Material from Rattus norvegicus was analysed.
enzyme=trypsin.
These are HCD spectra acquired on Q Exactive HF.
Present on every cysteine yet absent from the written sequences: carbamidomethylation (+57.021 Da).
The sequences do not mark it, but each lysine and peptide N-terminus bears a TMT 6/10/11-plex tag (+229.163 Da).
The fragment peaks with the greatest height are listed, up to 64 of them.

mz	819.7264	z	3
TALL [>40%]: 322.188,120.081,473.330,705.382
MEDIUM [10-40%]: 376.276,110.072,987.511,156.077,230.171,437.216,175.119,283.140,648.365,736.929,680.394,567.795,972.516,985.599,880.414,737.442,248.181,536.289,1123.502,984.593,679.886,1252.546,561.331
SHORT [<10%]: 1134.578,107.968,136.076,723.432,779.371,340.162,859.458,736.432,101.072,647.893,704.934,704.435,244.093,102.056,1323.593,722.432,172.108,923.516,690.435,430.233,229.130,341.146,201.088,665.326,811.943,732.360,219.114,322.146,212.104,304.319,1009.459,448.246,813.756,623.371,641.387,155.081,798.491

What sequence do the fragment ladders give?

Precursor m/z 819.7264, charge 3+, neutral mass 2456.157 Da.

Start at 19.018 (water plus a proton) and follow the y series from the C-terminus:
y1 175.119: +156.101 = R
y2 322.188: +147.069 = F
y3 437.216: +115.028 = maybe D
y4 536.289: +99.073 = V
y5 665.326: +129.037 = E
y6 779.371: +114.045 = N
y7 880.414: +101.043 = T
y8 1009.459: +129.045 = E
y9 1123.502: +114.043 = N
y10 1252.546: +129.044 = E
y11 1323.593: +71.047 = A
Last y ion to MH+: 1133.57 = a gap of unknown composition

The b-ion series, read from the N-terminus, with a start of 1.007 (one proton):
b2 448.246: +447.239 = a gap (could be A + M(+15.99), or M + S, after taking off the terminal +229.16, in either order)
b3 561.331: +113.085 = L/I
b4 648.365: +87.034 = S
b5 705.382: +57.017 = G
b7 859.458: +154.076 = a gap (could be G + P, in either order)
b8 987.511: +128.053 = Q
b9 1134.578: +147.067 = F

Partial sequence: {447.239}LSG{154.076}QFAENETNEV{115.028}FR. Leu and Ile weigh the same, so both are written L.

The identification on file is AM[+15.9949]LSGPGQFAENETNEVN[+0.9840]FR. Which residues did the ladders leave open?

447.239 Da is [+229.1629]-AM[+15.9949], whose residues add up to 447.235.
154.076 Da is PG, whose residues add up to 154.074.
115.028 Da is N[+0.9840], whose residues add up to 115.027.
The whole peptide comes to 2456.148 Da, against 2456.157 measured.

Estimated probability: 0.99
Peak assignments: 101.072: immonium Q, 102.056: immonium E, 120.081: immonium F, 155.081: internal GP, 175.119: y1, 201.088: internal AE, 212.104: internal GPG, 219.114: y3 2+, 230.171: intact tag, 244.093: internal EN, 283.140: internal PGQ, 322.188: y2, 340.162: internal GPGQ, 430.233: b2-H2O, 437.216: y3, 448.246: b2, 536.289: y4, 561.331: b3, 641.387: b5-CH4SO, 648.365: b4, 665.326: y5, 705.382: b5, 779.371: y6, 859.458: b7, 880.414: y7, 923.516: b8-CH4SO, 987.511: b8, 1009.459: y8, 1123.502: y9, 1134.578: b9, 1252.546: y10, 1323.593: y11